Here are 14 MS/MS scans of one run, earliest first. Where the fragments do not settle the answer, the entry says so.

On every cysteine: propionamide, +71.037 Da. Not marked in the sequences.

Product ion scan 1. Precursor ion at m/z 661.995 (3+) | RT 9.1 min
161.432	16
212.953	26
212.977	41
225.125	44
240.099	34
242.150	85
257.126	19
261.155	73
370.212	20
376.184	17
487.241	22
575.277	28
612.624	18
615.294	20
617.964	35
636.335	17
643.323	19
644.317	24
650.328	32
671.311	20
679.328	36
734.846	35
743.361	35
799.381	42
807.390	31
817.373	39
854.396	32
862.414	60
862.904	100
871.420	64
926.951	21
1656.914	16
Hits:
1. LQQQQQQQRPGSAEDGGK picked at isotope +1 99%
Annotated peaks: y3 = 261.155, y4 = 376.184, y9 = 817.373, y10++ = 487.241, y12++ = 615.294, y13++ = 679.328, y14++ = 743.361, y15++ = 807.390, y16++ = 871.420, b2 = 242.150, b3 = 370.212, y14-NH3++ = 734.846, y16-H2O++ = 862.414, y16-NH3++ = 862.904, b2-NH3 = 225.125, int QQ = 257.126

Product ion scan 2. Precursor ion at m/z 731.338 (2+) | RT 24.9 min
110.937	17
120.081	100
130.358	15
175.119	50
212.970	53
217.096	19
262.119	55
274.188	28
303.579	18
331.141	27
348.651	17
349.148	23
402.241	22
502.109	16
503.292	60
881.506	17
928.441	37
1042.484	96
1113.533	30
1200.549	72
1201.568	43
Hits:
1. FNSAND[Dehydrated]DNVTQVR 45%
2. FNSANDD[Dehydrated]NVTQVR 45%
3. something unlisted 10%
The fragments leave the site open.
Annotated peaks (best match): y1 = 175.119, y2 = 274.188, y3 = 402.241, y4 = 503.292, y8 = 928.441, y9 = 1042.484, y10 = 1113.533, y11 = 1200.549, b2 = 262.119, b3 = 349.148, b3-H2O = 331.141, Imm-F = 120.081

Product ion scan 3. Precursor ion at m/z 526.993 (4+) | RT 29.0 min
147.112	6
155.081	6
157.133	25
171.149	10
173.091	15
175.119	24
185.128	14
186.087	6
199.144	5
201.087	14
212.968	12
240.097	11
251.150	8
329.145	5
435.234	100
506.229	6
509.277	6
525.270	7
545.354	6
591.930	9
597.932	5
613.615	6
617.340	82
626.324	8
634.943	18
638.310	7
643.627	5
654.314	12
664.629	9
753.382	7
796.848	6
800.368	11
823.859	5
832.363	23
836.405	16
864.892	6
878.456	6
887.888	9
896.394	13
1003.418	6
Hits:
1. LAEQAERYDEM[Oxidation]VESM[Dioxidation]KK 85%
2. something unlisted 15%
Annotated peaks: y1 = 147.112, y4 = 525.270, y5 = 654.314, y6 = 753.382, y12++ = 796.848, y13++ = 832.363, y14++ = 896.394, y14+++ = 597.932, y16+++ = 664.629, b2 = 185.128, y8-H2O++ = 506.229, y13-CH4SO++ = 800.368, y13-NH3++ = 823.859, y14-NH3++ = 887.888, a2 = 157.133, int AEQ = 329.145

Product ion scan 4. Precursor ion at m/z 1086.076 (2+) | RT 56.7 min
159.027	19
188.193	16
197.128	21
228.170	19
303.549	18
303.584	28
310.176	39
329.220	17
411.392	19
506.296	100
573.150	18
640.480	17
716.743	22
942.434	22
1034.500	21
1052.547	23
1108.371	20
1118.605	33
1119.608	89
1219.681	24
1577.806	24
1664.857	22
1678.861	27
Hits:
1. VKTYTDELTPIESSVPVYK picked at isotope +2 90%
Annotated peaks: y2 = 310.176, y4 = 506.296, y10 = 1118.605, b2 = 228.170, b3 = 329.220, b9-NH3 = 1034.500, y10 isotope = 1119.608

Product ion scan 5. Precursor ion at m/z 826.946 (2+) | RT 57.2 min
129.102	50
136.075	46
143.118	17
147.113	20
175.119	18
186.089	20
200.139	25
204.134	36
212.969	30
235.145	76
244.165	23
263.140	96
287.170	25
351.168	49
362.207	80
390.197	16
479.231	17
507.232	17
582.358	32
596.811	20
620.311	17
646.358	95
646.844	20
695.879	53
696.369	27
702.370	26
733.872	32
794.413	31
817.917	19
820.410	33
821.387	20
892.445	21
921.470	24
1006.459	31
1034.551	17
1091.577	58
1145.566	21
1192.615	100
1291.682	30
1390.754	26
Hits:
1. YVVVTGITPTPLGEGK + a sodium ion in place of a proton (+21.982 Da) (site open) 90%
Annotated peaks: y1 = 147.113, y2 = 204.134, y8 = 820.410, y9 = 921.470, y10 = 1034.551, y11 = 1091.577, y12 = 1192.615, y12++ = 596.811, y13 = 1291.682, y13++ = 646.358, y14 = 1390.754, y14++ = 695.879, b2 = 263.140, b3 = 362.207, y1-H2O = 129.102, a2 = 235.145, Imm-Y = 136.075

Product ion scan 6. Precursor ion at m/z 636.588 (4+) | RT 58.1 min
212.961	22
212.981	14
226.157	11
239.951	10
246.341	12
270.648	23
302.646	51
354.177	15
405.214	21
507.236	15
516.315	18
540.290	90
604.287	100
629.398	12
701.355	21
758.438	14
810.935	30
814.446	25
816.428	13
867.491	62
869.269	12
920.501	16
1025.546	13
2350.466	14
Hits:
1. VMDKLNLPKPQQIDFAVPANM[Oxidation]R picked at isotope +2 60%
2. something unlisted 40%
Annotated peaks: y4 = 507.236, y5 = 604.287, y5++ = 302.646, b6 = 701.355, b7 = 814.446, b14++ = 810.935, y5-CH4SO = 540.290, y5-CH4SO++ = 270.648, y18-H2O++ = 1025.546, int PQQ = 354.177

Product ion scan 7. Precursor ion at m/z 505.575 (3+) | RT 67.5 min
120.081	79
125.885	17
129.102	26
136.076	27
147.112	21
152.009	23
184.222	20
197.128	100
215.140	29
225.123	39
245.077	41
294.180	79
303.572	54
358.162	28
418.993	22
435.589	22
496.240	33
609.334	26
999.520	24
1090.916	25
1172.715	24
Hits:
1. ELDELM[Oxidation]ASLSDFK picked at isotope +1 90%
Annotated peaks: y1 = 147.112, y2 = 294.180, y4 = 496.240, y5 = 609.334, b3 = 358.162, y1-H2O = 129.102, b2-H2O = 225.123, a2 = 215.140, int DE = 245.077, Imm-F = 120.081

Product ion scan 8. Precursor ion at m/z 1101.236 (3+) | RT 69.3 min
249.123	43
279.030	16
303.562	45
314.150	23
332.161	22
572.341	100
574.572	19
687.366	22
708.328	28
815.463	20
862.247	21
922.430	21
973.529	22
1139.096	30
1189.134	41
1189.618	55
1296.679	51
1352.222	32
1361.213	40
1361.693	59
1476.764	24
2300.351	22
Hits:
1. TFTTQETITN[Deamidated]AETAKEWFLLSAKDPSAVAK picked at isotope +2 85%
2. something unlisted 15%
Annotated peaks: y6 = 572.341, y7 = 687.366, y8 = 815.463, y10 = 973.529, y21++ = 1139.096, y22++ = 1189.618, y24++ = 1296.679, y25++ = 1361.213, b2 = 249.123, b6 = 708.328, y25-H2O++ = 1352.222, b3-H2O = 332.161

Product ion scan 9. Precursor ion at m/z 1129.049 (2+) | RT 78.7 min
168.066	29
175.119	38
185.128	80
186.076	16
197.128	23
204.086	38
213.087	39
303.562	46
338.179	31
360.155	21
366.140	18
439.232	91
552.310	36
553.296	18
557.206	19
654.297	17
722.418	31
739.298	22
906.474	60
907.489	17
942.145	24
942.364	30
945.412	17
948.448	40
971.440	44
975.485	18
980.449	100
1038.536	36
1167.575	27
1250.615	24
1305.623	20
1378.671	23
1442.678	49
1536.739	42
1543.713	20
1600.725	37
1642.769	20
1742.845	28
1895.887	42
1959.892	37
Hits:
1. IAIPDFGTGAM[Oxidation]ENW[Oxidation]GLITYR 75%
2. something unlisted 25%
Annotated peaks: y1 = 175.119, y2 = 338.179, y3 = 439.232, y4 = 552.310, y6 = 722.418, y8 = 1038.536, y9 = 1167.575, y12 = 1442.678, y13 = 1543.713, y14 = 1600.725, y17 = 1959.892, y17++ = 980.449, b2 = 185.128, y7-H2O = 906.474, y10-CH4SO = 1250.615, y12-CH4SO = 1378.671, y14-CH4SO = 1536.739, y17-CH4SO = 1895.887, y17-CH4SO++ = 948.448, y17-H2O++ = 971.440, int PD = 213.087, int PDF = 360.155

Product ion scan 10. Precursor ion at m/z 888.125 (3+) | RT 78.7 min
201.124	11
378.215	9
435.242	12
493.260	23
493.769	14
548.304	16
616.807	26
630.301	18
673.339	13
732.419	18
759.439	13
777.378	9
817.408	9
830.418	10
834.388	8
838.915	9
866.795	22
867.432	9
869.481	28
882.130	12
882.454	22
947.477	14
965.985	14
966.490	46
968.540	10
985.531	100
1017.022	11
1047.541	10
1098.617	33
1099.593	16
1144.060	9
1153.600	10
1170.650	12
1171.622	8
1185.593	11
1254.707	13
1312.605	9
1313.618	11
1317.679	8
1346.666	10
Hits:
1. [Formyl]-VIHDHFGIVEGLM[Oxidation]TTVHAITATQK 90%
Annotated peaks: y5 = 548.304, y7 = 732.419, y8 = 869.481, y8++ = 435.242, y9 = 968.540, y11 = 1170.650, y12 = 1317.679, y19++ = 1017.022, b3 = 378.215, b5 = 630.301, b6 = 777.378, b7 = 834.388, b8 = 947.477, b11++ = 616.807, b12++ = 673.339, b17++ = 965.985, b21++ = 1144.060, y11-NH3 = 1153.600, b15-H2O++ = 838.915, b22-H2O++ = 1185.593, parent-CH4SO+++ = 866.795, parent-H2O+++ = 882.130, parent-NH3+++ = 882.454, int TV = 201.124

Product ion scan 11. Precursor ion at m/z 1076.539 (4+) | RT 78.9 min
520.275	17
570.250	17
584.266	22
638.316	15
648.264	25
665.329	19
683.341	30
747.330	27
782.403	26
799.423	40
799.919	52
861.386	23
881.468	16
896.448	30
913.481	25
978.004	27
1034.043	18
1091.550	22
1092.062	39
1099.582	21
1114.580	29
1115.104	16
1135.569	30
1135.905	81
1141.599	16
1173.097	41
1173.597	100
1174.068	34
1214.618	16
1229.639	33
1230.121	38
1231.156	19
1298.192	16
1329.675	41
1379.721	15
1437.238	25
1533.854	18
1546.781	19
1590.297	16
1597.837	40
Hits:
1. VYGSYLVNPESGYNVSLLYDLEN[Deamidated]LPASKDSIVHQAGM[Oxidation]LK picked at isotope +2 45%
2. VYGSYLVNPESGYN[Deamidated]VSLLYDLENLPASKDSIVHQAGM[Oxidation]LK picked at isotope +2 45%
3. something unlisted 10%
Annotated peaks (best match): y10 = 1099.582, y11 = 1214.618, y15 = 1597.837, y15++ = 799.423, y17++ = 913.481, y18++ = 978.004, y20++ = 1092.062, y21++ = 1173.597, y22++ = 1230.121, y25++ = 1379.721, y28++ = 1546.781, y29++ = 1590.297, y31+++ = 1135.905, b5 = 570.250, b6 = 683.341, b7 = 782.403, b8 = 896.448, b6-H2O = 665.329, int PESGYN = 648.264, y15++ isotope = 799.919

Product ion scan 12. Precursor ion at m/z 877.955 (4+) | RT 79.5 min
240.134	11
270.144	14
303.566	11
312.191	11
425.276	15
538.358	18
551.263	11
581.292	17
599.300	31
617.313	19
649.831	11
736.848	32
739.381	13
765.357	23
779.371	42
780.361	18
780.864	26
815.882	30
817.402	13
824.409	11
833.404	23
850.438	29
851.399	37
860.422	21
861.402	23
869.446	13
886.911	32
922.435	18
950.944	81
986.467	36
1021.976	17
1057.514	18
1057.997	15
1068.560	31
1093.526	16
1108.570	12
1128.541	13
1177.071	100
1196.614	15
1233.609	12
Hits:
1. SSLESIPLTLLPAAAAAGAAAASGGEEGGGGAGGRDQLR picked at isotope +2 90%
Annotated peaks: y16++ = 736.848, y17++ = 780.361, y18++ = 815.882, y19++ = 851.399, y20++ = 886.911, y21++ = 922.435, y22++ = 950.944, y23++ = 986.467, y24++ = 1021.976, y25++ = 1057.514, y27++ = 1128.541, y28++ = 1177.071, y29++ = 1233.609, b6 = 617.313, b3-H2O = 270.144, b6-H2O = 599.300, int PAA = 240.134, int PLT = 312.191, int IPLT = 425.276, int PLTLL = 538.358, y17++ isotope = 780.864

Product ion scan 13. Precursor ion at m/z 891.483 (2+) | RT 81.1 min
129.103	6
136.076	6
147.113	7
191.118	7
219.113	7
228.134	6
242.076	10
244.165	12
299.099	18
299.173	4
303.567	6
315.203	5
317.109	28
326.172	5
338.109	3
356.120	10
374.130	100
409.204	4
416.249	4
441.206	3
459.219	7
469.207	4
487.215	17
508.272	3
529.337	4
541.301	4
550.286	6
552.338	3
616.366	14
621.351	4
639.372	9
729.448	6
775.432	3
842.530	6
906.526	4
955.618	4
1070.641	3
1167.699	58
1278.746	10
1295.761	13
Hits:
1. [Formyl]-GSSGGIQPDLLISLTAPK 85%
2. something unlisted 15%
Annotated peaks: y1 = 147.113, y2 = 244.165, y3 = 315.203, y4 = 416.249, y5 = 529.337, y6 = 616.366, y7 = 729.448, y8 = 842.530, y9 = 955.618, y10 = 1070.641, y11 = 1167.699, y12 = 1295.761, b4 = 317.109, b5 = 374.130, b6 = 487.215, y1-H2O = 129.103, y12-H2O++ = 639.372, b3-H2O = 242.076, b4-H2O = 299.099, b5-H2O = 356.120, b6-H2O = 469.207, a6 = 459.219, int GGI = 228.134, int GIQ = 299.173, int PDL = 326.172, int PDLLI = 552.338

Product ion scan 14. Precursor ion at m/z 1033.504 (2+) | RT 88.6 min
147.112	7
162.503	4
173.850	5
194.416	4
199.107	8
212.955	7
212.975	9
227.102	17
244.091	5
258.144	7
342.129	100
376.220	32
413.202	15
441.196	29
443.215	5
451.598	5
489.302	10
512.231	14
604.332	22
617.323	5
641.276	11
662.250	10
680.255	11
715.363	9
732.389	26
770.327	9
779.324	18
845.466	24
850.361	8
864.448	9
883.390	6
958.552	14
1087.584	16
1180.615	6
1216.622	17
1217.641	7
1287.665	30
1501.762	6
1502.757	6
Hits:
1. [Formyl]-FYPEDVAEELIQDITQK 85%
2. something unlisted 15%
Annotated peaks: y1 = 147.112, y3 = 376.220, y4 = 489.302, y5 = 604.332, y6 = 732.389, y7 = 845.466, y8 = 958.552, y9 = 1087.584, y10 = 1216.622, y11 = 1287.665, y13 = 1501.762, y15++ = 864.448, b5 = 680.255, b6 = 779.324, b7 = 850.361, y2-NH3 = 258.144, y6-NH3 = 715.363, b5-H2O = 662.250, int PE-CO = 199.107, int PE = 227.102, int QD = 244.091, int PED = 342.129, int PEDV = 441.196, int AEEL = 443.215, int PEDVA = 512.231, int PEDVAE = 641.276, y13 isotope = 1502.757

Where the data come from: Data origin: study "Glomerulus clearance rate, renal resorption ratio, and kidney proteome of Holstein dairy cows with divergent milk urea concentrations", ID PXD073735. Sample origin: Bos taurus. Enzyme used for proteolysis: trypsin. Measurements were performed with Q Exactive HF as the instrument.